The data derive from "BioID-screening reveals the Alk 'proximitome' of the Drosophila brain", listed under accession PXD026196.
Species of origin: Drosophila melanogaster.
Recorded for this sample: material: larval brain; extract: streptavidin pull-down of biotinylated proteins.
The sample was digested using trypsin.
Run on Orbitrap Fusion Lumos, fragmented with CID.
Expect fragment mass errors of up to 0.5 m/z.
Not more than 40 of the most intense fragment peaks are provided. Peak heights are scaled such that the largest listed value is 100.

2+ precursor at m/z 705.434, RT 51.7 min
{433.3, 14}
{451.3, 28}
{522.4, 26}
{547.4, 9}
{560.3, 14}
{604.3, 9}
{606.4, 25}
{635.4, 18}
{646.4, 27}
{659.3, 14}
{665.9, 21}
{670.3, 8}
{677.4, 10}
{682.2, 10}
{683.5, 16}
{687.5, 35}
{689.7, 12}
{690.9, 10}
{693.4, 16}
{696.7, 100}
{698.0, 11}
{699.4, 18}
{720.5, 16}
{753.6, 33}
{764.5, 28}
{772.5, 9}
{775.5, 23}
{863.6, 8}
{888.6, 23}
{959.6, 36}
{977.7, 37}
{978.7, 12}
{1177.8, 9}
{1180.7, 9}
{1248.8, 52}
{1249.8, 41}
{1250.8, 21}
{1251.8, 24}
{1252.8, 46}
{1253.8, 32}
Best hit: [TMTpro]-QNVELAK[TMTpro], 99%
Modified residues: a TMTpro tag on the N-terminus and a TMTpro tag on K7
Monoisotopic mass: 1408.8535 Da
Bond coverage: 6 of 6
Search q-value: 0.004
Taxon: Drosophila melanogaster
Residues whose order the peaks leave open: none
Peak assignments:
ion	m/z
precursor-H2O++	696.7
y6+	977.7
b6+	959.6
y1+	451.3
y4+	764.5
b3+	646.4
y2+	522.4
b5+	888.6
b4+	775.5
y3+	635.4
b1+	433.3
y6+ isotope	978.7
b2+	547.4
y5+	863.6